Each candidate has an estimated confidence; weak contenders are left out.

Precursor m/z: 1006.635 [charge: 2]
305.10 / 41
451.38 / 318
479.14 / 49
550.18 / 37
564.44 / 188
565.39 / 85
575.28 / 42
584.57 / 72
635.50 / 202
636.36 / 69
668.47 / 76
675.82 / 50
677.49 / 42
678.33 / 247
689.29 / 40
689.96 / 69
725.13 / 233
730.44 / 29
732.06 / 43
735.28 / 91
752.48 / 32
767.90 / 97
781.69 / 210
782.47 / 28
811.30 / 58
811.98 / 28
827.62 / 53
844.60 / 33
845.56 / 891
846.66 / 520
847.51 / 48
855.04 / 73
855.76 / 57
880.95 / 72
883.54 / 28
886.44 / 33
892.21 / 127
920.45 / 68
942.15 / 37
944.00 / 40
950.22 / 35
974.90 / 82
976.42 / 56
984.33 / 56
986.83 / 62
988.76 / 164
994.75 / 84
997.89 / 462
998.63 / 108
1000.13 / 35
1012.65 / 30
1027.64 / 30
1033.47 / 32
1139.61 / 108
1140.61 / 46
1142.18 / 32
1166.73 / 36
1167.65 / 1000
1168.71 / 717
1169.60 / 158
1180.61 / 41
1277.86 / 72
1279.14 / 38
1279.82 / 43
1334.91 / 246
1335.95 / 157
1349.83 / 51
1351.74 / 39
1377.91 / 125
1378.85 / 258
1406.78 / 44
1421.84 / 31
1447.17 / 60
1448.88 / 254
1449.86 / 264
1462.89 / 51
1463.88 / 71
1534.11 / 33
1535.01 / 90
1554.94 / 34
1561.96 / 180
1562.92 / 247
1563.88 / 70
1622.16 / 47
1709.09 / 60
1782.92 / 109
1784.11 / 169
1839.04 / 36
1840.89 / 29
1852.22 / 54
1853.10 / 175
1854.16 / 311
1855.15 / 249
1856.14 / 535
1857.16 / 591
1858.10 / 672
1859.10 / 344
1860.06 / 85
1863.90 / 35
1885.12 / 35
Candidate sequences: {"(+304.21)-SSAQGK(+304.21)PLALK(+304.21)": 0.99}
PTMs: a TMTpro tag on the N-terminus, a TMTpro tag on K6 and a TMTpro tag on K11
Calculated mass: 2011.2611 Da
Matched intensity: 49%
Bonds covered: 8 of 10
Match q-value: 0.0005
Protein: Ran GTPase-activating protein 1 (RANGAP1, P46060)
Protein positions: 173-183
Taxon: Homo sapiens
Residues the ladder does not order: S1-S2, P7-L8
Peak labels: 451.38 -> y1 or a2 | 479.14 -> b2 | 550.18 -> b3 | 564.44 -> y2 | 565.39 -> y2 13C | 635.50 -> y3 | 636.36 -> y3 13C | 678.33 -> b4 | 725.13 -> b9++ | 730.44 -> y4-H2O | 732.06 -> y8++ | 735.28 -> b5 | 767.90 -> y9++ | 781.69 -> b10++ | 845.56 -> y5 | 846.66 -> y5 13C | 997.89 -> p-H2O++ | 1167.65 -> b6 | 1168.71 -> b6 13C | 1277.86 -> y6 | 1334.91 -> y7 | 1335.95 -> y7 13C | 1349.83 -> a8 | 1377.91 -> b8 | 1448.88 -> b9 | 1449.86 -> b9 13C | 1462.89 -> y8 | 1561.96 -> b10

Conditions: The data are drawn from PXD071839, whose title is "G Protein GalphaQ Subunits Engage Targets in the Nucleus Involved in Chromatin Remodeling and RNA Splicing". Sample origin: Homo sapiens. Sample conditions: strain: HEK293A; material: cells; extract: streptavidin pulldown of biotinylated proteins; multiplexed conditions: Galphaq(Q209L)-TurboID, Galphaq(wild type)-TurboID, TurboID-CaaX control. Protease used: trypsin. Measured on Orbitrap Fusion (CID). Fragment m/z values are accurate only to about 0.5.